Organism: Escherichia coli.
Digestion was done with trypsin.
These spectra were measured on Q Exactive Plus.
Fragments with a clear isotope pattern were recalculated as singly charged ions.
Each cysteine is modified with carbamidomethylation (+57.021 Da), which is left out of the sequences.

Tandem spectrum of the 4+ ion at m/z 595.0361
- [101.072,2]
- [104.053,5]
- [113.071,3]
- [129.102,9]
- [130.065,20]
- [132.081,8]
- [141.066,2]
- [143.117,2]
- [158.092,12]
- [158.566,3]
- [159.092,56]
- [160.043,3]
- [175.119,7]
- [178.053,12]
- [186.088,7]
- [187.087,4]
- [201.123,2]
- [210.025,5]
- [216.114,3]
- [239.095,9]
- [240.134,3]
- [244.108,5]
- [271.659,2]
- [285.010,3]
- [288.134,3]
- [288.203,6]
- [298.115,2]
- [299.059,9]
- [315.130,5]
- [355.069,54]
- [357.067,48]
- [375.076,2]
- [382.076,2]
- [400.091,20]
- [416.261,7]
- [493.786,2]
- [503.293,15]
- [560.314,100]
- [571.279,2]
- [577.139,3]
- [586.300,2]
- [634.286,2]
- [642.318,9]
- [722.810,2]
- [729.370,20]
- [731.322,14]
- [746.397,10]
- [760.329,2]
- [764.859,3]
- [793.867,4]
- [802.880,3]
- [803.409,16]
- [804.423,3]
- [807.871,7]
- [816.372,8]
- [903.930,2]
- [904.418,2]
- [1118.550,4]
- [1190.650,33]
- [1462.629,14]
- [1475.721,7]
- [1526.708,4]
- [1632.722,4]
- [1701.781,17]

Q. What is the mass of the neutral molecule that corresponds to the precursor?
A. 2376.115 Da, i.e. (m/z − 1.00728) × 4.

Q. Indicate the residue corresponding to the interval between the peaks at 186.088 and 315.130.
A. Observed difference: 129.042. Matching residue: glutamate (E). Residue mass: 129.043.

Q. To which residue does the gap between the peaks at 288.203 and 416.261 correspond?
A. Taking the difference yields 128.058, in agreement with glutamine (Q), residue mass 128.059.

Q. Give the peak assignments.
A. y1 = 175.119; y2 = 288.203; y3 = 416.261; y4 = 503.293; y5 = 560.314; y6 = 746.397; y7 = 803.409; y10 = 1118.550; y13 = 1475.721; y14²⁺ = 802.880; y16²⁺ = 903.930; b2 = 186.088; b3 = 315.130; b5 = 571.279; b6 = 642.318; b13²⁺ = 731.322; b15²⁺ = 816.372; y5-H2O²⁺ = 271.659; y6-NH3 = 729.370; y14-H2O²⁺ = 793.867; b13-NH3²⁺ = 722.810; b15-NH3²⁺ = 807.871; a2 = 158.092; int(GW-CO) = 216.114; int(GW) = 244.108; immonium Q = 101.072; immonium M = 104.053; immonium W = 159.092

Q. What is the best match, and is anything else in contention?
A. NAEKQAMEDNKSDIGWGSQIR (prob. 0.99)